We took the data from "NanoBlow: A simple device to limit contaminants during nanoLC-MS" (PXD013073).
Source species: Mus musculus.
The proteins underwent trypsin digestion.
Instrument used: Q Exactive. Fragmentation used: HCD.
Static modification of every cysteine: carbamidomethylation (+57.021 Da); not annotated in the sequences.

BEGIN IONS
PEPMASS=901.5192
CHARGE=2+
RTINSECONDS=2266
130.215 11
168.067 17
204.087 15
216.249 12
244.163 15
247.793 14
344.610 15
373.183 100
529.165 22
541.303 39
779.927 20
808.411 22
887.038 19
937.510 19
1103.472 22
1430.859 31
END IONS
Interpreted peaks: y2 (244.163) | y5 (541.303) | b3 (373.183) | b9 (937.510) | b15 2+ (779.927)
Plausible peptides:
1. RTDPATPVVKPVPEAPK, 90%
Calculated mass: 1801.0098 Da
Precursor error: +7.8 ppm
Intensity explained: 49%
Protein's organism: Mus musculus
Measured neutral mass: 1801.024 Da
Order not fixed by the main ion series: R1-D3, P4-V9, K10-V12, P13-A15, P16-K17